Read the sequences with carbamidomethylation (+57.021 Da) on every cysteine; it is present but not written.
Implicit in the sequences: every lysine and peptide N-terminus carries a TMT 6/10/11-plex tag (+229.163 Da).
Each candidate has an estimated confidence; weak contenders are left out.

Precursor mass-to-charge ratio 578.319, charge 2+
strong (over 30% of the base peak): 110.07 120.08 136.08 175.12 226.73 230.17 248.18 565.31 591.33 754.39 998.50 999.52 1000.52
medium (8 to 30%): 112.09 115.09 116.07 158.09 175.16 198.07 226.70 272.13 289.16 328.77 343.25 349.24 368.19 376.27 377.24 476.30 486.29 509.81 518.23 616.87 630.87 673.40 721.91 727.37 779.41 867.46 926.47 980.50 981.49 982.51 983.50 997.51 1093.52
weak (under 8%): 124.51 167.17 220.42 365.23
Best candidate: FVDYLNR
Probability: 99%
Modified residues: only the fixed ones
Formula: C51[13C]4H83N12[15N]O14
Measured neutral mass: 1154.623 Da
Peak labels:
230.17: tag ion
591.33: b3
175.12: y1
136.08: Y immonium
754.39: b4
565.31: y4
120.08: F immonium
158.09: y1-NH3
272.13: y2-NH3
377.24: b1
867.46: b5
289.16: y2
779.41: y6
112.09: R-NH3 immonium
349.24: a1
476.30: b2

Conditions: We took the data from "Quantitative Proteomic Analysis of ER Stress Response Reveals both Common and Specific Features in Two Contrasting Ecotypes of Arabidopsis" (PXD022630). The sample is from Arabidopsis thaliana. Recorded for this sample: material: whole seedlings. Proteins were proteolysed with trypsin. Fragmentation: HCD; instrument: Q Exactive.